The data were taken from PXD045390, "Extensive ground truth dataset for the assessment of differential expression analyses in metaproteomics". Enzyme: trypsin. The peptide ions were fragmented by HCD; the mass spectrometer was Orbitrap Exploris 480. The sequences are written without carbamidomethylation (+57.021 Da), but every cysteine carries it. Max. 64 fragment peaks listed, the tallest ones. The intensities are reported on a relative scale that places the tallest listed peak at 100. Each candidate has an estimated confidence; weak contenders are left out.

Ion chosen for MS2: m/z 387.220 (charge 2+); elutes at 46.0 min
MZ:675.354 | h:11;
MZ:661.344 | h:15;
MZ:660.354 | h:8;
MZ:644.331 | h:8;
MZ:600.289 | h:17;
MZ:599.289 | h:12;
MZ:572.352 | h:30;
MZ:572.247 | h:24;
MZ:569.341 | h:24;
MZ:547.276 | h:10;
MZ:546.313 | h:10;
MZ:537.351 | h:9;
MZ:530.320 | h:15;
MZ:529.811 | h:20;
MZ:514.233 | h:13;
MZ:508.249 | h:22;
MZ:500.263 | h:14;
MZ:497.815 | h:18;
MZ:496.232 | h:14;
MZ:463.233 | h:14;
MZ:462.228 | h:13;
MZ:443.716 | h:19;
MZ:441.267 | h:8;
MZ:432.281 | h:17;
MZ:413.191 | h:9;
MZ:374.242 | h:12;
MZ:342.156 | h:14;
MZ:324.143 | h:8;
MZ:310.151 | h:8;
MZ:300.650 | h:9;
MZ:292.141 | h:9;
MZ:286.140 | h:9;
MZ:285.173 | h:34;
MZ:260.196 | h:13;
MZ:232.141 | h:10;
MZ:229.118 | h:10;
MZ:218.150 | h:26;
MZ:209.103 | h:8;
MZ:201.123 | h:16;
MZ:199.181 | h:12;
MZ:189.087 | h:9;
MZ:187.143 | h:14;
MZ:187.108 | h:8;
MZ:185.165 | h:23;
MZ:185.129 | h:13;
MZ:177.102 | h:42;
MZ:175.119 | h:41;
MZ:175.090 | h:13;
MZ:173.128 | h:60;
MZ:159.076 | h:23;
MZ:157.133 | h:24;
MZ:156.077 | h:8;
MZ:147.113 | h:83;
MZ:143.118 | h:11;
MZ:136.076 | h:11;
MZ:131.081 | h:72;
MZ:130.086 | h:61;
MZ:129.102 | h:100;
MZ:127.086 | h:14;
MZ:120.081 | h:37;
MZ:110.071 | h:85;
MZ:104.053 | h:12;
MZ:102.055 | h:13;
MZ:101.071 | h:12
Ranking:
  GFHATIK | fairly high, 95%
Mods: none | Theoretical neutral mass: 772.4232 Da | Matched intensity: 42% | Backbone bonds with an ion: 5 of 6 | Cleavage: one end was not made by the enzyme | Order taken from the database: G1-F2
Fragment matches: 129.102 y1-18, 110.071 imm(H), 147.113 y1, 130.086 y1-17, 177.102 a2, 120.081 imm(F), 285.173 y5(2+), 569.341 y5, 432.281 y4, 496.232 b5-18, 342.156 b3, 514.233 b5, 260.196 y2, 413.191 b4, 292.141 int HAT-18, 310.151 int HAT, 324.143 b3-18